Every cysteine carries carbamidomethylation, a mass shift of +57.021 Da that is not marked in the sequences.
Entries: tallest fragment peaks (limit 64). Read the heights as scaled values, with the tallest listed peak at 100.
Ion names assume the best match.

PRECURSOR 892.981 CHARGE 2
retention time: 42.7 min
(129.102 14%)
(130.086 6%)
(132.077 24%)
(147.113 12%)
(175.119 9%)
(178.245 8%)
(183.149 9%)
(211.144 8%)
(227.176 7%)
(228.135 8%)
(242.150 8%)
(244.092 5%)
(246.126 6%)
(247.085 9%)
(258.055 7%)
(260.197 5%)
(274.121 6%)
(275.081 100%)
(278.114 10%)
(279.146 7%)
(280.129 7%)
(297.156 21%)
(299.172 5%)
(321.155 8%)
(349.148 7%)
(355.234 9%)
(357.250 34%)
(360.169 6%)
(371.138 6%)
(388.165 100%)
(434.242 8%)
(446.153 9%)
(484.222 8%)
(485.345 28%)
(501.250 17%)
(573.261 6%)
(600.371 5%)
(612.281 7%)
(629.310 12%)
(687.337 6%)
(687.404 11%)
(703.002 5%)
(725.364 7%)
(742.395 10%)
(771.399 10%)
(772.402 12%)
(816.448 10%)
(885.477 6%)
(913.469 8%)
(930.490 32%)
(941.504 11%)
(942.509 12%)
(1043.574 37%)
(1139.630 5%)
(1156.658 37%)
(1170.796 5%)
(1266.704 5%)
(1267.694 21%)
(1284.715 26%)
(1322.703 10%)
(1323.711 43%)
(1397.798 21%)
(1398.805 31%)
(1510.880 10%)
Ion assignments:
y1 +K	147.113
y2 +I	260.197
y3 +P	357.250
y4 +K	485.345
y5 +D	600.371
y6 +S	687.404
y7 +E	816.448
y8 +N	930.490
y9 +L	1043.574
y10 +L	1156.658
y11 +Q	1284.715
y12 +L	1397.798
y13 +L	1510.880
b2 +NC	275.081
b3 +L	388.165
b4 +L	501.250
b5 +Q	629.310
b6 +L	742.395
y1-18	129.102
y1-17	130.086
y8-17	913.469
y10-17	1139.630
y11-18	1266.704
y11-17	1267.694
b2-17	258.055
b3-17	371.138
b4-17	484.222
b5-17	612.281
b6-17	725.364
a2	247.085
a3	360.169
int. PI-28	183.149
int. PI	211.144
int. LL	227.176
int. LN	228.135
int. LQ	242.150
int. NE	244.092
int. CL-28	246.126
int. CL	274.121
int. LLQ	355.234
int. NESD	446.153
y12 isotope	1398.805
Peptide matches:
#1 NCLLQLLNESDKPIK	confident, 99%
Chemical formula: C77H133N21O25S
Calculated monoisotopic mass: 1783.9502 Da
Matched intensity: 75%
Cleavages seen: 13 of 14
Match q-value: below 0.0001
Likely interfering peptide: YGGALPNAVGIPEEQLR, charge 2, m/z 892.47; its peaks: y1 175.119, b3 278.114, b4 349.148, y6 771.399, y8 941.504, y12 1322.703

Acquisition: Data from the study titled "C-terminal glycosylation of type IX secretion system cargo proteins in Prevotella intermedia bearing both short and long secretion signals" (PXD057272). The analysed material came from Prevotella intermedia ATCC 25611 = DSM 20706. The sample: strain: ATCC 25611; medium: brain-heart infusion and tryptic soy broth with hemin, vitamin K and cysteine; time: 24 h growth. Digestion protease: trypsin. The mass spectrometer used for acquisition was Orbitrap Fusion Lumos.